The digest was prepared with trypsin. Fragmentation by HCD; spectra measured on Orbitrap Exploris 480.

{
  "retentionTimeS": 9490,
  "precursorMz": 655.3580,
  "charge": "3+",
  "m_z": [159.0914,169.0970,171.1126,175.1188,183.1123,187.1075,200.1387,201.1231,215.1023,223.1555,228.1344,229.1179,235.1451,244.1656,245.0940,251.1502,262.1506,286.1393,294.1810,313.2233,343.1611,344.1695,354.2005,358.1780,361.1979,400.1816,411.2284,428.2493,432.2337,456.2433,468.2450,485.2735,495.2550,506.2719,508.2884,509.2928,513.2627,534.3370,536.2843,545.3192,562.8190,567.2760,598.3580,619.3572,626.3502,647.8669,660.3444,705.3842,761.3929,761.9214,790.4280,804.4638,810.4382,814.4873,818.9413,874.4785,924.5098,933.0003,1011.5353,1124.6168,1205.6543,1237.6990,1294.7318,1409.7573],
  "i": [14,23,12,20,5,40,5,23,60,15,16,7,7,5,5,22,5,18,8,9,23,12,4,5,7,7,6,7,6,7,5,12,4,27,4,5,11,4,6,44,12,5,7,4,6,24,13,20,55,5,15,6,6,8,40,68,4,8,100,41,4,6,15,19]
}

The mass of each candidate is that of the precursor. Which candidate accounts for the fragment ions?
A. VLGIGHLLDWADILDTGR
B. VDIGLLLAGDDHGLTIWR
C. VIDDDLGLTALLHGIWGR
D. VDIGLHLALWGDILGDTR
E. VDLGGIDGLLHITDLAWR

(E)
The matched b and y ions number 2 for A, 6 for B, 3 for C, 5 for D and 22 for E.

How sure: 99%
Peak assignments: W immonium 159.0914, internal-LG 171.1126, y1 175.1188, a2 187.1075, internal-DL-CO 201.1231, b2 215.1023, internal-LH-CO 223.1555, internal-LGG 228.1344, internal-DL 229.1179, internal-LH 251.1502, internal-DLG 286.1393, internal-DLGG 343.1611, y2-NH3 344.1695, y2 361.1979, y3 432.2337, y8++ 506.2719, y4 545.3192, y9++ 562.8190, y10++ 619.3572, y11++ 647.8669, y5 660.3444, y12++ 705.3842, y6 761.3929, y13++ 761.9214, y14++ 790.4280, y15-NH3++ 810.4382, y15++ 818.9413, y7 874.4785, y17++ 933.0003, y8 1011.5353, y9 1124.6168, y10 1237.6990, y11 1294.7318, y12 1409.7573